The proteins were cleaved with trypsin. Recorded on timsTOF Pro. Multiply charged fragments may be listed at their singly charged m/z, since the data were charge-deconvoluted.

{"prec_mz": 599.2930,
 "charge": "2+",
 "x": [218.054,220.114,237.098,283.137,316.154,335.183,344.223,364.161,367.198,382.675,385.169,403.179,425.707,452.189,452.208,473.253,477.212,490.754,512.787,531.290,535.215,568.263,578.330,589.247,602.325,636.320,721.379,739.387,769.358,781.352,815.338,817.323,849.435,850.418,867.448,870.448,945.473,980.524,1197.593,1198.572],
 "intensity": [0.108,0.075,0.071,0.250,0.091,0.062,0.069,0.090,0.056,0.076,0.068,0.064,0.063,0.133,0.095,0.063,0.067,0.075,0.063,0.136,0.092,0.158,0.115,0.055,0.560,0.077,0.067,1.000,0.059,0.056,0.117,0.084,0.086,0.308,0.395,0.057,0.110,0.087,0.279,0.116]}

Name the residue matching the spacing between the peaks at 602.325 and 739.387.
Here the gap is 137.062, a match for histidine (H) with its residue mass of 137.059.

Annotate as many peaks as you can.
y6 739.387, y5 602.325, y7 867.448, y7-NH3 850.418, y4 531.290, int. HANE 452.189, y8 980.524, y7-H2O 849.435, y6-H2O 721.379, y7-NH3^2 425.707, b7 781.352

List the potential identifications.
GC(cam)LQHANELR
How sure: very strong, 99%
Close rivals: none

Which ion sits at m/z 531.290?
The signal at m/z 531.290 corresponds to y4, namely the last 4 residues (NELR), charge 1+.

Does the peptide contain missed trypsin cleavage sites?
Missed sites: 0.

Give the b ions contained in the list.
b7.